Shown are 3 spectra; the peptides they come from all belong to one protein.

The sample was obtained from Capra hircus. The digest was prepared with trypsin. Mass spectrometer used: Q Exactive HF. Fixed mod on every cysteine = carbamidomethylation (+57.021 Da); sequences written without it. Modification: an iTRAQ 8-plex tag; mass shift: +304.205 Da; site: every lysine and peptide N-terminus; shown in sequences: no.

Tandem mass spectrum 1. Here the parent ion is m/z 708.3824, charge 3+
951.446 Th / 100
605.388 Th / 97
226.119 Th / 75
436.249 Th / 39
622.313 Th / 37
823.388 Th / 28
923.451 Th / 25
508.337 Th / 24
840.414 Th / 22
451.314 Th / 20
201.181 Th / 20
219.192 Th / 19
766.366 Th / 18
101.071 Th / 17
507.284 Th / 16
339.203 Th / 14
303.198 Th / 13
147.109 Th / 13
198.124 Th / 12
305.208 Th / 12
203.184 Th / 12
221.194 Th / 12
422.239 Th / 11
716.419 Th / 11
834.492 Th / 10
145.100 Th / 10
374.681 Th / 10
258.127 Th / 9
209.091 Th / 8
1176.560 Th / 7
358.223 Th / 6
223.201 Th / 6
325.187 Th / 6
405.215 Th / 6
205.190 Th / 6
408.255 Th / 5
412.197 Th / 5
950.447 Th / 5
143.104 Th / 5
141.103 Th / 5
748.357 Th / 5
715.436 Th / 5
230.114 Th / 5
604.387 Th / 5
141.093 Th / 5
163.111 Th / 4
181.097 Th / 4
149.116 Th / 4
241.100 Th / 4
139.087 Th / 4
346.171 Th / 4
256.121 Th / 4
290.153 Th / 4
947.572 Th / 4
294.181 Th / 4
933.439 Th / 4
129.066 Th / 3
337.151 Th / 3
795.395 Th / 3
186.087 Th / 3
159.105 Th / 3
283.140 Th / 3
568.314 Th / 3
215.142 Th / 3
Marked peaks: 451.314: y1+ +K; 508.337: y2+ +G; 605.388: y3+ +P; 303.198: y3++; 834.492: y5+ +TQ; 947.572: y6+ +L; 436.249: b1+ +M; 507.284: b2+ +A; 622.313: b3+ +D; 766.366: b5+ +SG; 823.388: b6+ +G; 951.446: b7+ +Q; 1176.560: b9+ +PQ; 715.436: y4-H2O+; 716.419: y4-NH3+; 748.357: b5-H2O+; 933.439: b7-H2O+; 408.255: a1+; 795.395: a6+; 923.451: a7+; 186.087: internal GQ; 198.124: internal QP-CO; 226.119: internal QP; 230.114: internal TQ; 283.140: internal GQP; 339.203: internal PQL; 101.071: imm. Q; 305.208: cleaved tag
Hits:
* MADSGGQPQLTQPGK - 99%

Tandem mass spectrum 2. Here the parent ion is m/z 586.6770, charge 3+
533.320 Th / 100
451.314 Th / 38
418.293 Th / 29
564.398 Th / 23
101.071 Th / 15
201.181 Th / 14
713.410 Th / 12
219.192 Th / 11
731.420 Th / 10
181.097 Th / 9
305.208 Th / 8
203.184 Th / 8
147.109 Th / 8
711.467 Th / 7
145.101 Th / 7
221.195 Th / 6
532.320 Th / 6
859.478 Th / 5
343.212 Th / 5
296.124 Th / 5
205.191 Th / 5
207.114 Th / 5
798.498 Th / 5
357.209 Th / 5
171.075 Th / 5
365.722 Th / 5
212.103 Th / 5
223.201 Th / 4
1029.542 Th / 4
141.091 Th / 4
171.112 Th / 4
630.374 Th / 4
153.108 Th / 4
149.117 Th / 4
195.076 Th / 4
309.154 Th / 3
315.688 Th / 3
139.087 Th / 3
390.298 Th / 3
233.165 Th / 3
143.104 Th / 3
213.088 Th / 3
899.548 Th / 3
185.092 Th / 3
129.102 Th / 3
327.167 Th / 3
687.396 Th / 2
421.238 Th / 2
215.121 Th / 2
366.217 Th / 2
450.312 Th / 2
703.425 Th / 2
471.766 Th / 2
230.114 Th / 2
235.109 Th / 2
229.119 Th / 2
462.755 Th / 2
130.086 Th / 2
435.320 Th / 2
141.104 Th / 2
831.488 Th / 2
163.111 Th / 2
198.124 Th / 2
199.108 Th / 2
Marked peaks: 451.314: y1+ +K; 564.398: y2+ +L; 711.467: y3+ +F; 798.498: y4+ +S; 899.548: y5+ +T; 418.293: b1+ +L; 533.320: b2+ +D; 630.374: b3+ +P; 731.420: b4+ +T; 859.478: b5+ +Q; 713.410: b4-H2O+; 1029.542: b7-H2O+; 390.298: a1+; 703.425: a4+; 831.488: a5+; 171.112: internal PT-CO; 181.097: internal PT-H2O; 185.092: internal DP-CO; 199.108: internal PT; 212.103: internal TQ-H2O; 213.088: internal DP; 230.114: internal TQ; 309.154: internal PTQ-H2O; 327.167: internal PTQ; 101.071: imm. Q
Hits:
* LDPTQTSFLK - 99%

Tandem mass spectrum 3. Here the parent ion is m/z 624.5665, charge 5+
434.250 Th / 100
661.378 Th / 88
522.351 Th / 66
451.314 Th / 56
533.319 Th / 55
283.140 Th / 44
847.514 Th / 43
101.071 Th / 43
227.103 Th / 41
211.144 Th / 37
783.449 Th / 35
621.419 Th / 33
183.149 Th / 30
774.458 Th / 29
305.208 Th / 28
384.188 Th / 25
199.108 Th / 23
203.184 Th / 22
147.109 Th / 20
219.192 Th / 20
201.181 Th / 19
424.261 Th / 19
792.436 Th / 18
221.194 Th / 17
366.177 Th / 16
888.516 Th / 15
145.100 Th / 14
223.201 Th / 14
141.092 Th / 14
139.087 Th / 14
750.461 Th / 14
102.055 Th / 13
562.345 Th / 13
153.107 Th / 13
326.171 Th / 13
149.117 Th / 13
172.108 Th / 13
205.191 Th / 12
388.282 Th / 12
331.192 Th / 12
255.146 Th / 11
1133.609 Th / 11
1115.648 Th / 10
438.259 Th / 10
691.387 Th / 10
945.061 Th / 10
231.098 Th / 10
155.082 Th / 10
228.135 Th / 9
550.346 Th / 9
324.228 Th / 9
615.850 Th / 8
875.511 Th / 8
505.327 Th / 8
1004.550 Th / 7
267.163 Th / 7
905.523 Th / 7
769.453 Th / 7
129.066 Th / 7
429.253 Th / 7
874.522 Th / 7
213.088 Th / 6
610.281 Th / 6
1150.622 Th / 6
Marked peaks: 451.314: y1+ +K; 522.351: y2+ +A; 621.419: y3+ +V; 750.461: y4+ +E; 847.514: y5+ +P; 424.261: y5++; 615.850: y9++; 434.250: b1+ +E; 533.319: b2+ +V; 661.378: b3+ +Q; 774.458: b4+ +I; 875.511: b5+ +T; 1004.550: b6+ +E; 783.449: b8++ +EK; 888.516: b10++ +PL; 945.061: b11++ +L; 505.327: a2+; 155.082: internal PG; 183.149: internal PL-CO; 199.108: internal TP; 211.144: internal PL; 213.088: internal TE-H2O; 227.103: internal PE; 228.135: internal VQ; 231.098: internal TE; 283.140: internal PGQ; 324.228: internal PLL; 326.171: internal PEV; 384.188: internal PGQT; 562.345: internal EK; 610.281: internal PGQTPE; 691.387: internal EEK; 792.436: internal TEEK; 101.071: imm. Q; 102.055: imm. E
Hits:
* EVQITEEKPLLPGQTPEVAK - 99%

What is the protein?
Protein NDRG2 (NDRG2, A0A8C2RU67).

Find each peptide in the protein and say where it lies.
EVQITEEKPLLPGQTPEVAK (6-25), LDPTQTSFLK (278-287), MADSGGQPQLTQPGK (288-302).

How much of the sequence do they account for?
Residues covered: 45; residues in the protein: 371; coverage: 12%.